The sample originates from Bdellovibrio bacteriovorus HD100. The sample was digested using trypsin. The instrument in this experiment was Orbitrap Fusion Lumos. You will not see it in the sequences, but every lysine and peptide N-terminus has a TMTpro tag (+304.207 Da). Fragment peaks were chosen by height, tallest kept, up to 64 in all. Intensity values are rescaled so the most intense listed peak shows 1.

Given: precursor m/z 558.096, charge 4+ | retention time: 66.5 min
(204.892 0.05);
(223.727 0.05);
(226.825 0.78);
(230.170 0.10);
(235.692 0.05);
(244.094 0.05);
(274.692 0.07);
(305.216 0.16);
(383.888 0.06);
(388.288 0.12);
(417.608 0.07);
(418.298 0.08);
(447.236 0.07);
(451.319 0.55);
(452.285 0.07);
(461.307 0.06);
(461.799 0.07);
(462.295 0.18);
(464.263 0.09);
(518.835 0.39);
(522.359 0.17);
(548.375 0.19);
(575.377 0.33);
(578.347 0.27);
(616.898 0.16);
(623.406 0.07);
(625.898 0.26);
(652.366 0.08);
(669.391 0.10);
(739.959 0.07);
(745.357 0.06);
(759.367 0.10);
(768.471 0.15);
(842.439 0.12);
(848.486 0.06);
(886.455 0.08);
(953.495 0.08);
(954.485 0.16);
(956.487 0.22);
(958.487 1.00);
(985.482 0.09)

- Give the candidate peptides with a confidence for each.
  DKALITIDGATAK (firm, 99%)

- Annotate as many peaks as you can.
  244.094: internal DGA
305.216: intact tag
451.319: y1
462.295: b3++
518.835: b4++
522.359: y2
575.377: b5++
616.898: b6-H2O++
623.406: y3
625.898: b6++
739.959: b8++
768.471: b9++
848.486: y6-H2O

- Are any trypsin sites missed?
  1 found, after K2.

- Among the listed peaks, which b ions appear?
  b3, b4, b5, b6, b8 and b9.

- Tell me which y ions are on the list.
  y1, y2 and y3.